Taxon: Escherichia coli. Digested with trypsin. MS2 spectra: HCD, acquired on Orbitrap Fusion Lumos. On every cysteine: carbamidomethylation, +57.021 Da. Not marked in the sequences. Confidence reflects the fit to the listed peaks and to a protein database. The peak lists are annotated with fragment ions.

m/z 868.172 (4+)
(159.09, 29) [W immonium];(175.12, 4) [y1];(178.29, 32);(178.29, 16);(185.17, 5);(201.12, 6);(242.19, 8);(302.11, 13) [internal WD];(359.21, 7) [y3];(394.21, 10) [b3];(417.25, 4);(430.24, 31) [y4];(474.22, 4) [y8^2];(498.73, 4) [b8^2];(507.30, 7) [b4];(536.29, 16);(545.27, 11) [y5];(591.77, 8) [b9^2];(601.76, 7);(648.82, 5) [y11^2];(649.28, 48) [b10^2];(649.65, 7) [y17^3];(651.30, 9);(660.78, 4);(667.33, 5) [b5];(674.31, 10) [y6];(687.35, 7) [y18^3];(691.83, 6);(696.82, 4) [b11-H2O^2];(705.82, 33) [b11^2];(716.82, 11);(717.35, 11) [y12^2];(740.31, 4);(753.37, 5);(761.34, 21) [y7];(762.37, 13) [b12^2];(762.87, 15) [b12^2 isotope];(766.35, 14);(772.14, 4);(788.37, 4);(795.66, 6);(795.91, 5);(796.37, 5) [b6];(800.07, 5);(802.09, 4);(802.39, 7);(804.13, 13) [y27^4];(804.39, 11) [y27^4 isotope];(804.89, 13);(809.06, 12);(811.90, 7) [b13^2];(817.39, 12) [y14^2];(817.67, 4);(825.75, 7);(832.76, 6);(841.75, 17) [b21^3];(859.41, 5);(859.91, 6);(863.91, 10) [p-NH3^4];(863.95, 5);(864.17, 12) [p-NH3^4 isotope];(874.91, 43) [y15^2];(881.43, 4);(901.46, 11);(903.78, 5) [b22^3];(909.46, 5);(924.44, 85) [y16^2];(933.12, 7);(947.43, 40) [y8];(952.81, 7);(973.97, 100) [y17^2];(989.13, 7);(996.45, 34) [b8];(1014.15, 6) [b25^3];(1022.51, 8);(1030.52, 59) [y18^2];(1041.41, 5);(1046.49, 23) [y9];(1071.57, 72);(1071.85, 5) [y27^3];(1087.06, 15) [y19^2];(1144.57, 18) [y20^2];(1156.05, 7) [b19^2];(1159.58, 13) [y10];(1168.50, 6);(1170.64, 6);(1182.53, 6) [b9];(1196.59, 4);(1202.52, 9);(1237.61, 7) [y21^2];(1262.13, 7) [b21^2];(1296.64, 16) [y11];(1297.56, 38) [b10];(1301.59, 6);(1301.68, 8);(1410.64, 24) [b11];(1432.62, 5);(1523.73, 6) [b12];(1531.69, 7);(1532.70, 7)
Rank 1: LE[+14.0157]HLCEAEWDLLVVDEAHHLVWSEDAPSR
Est. probability: 0.85
PTMs: methylation on E2 | Matched intensity: 69% | Organism: Escherichia coli | Neutral mass: 3468.659 Da | Residues whose order the peaks leave open: L1-E2, A7-E8, E16-A17, P27-S28